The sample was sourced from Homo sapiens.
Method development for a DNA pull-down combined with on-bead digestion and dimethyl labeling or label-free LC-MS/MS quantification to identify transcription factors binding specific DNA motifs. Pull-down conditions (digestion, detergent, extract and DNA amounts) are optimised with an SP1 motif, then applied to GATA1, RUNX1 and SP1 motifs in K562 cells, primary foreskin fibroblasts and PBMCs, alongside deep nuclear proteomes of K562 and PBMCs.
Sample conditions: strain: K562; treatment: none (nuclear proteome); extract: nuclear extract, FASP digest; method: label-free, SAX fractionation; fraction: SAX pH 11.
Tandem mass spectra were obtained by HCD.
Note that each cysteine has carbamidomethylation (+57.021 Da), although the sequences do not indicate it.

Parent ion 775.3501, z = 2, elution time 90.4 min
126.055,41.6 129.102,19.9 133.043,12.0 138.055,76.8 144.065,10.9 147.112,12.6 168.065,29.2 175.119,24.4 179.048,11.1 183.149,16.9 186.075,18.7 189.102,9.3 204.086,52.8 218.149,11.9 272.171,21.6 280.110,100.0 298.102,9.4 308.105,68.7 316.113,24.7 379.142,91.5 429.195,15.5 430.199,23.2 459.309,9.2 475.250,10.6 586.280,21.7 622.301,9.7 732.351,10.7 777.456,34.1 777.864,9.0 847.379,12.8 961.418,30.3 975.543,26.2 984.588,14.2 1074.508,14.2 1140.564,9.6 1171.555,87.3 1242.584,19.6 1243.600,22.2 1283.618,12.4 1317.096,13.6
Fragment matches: y1 +K (147.112) | y2 +A (218.149) | y5 +GAE (475.250) | y7 +QE (732.351) | y8 +D (847.379) | y9 +N (961.418) | y10 +I (1074.508) | y11 +P (1171.555) | y11++ (586.280) | y12 +A (1242.584) | b2 +CF (308.105) | b3 +A (379.142) | y1-H2O (129.102) | a1 (133.043) | a2 (280.110)
Peptide call: CFAPINDQEGAEAK [confident, 99%]
Chemical formula: C65H100N18O24S; Monoisotopic mass: 1548.6879 Da; Explained intensity: 49%; From protein: E3 ubiquitin-protein ligase UHRF1 (UHRF1, Q96T88); Organism: Homo sapiens; Order taken from the database: C1-F2, Q8-E9, G10-E12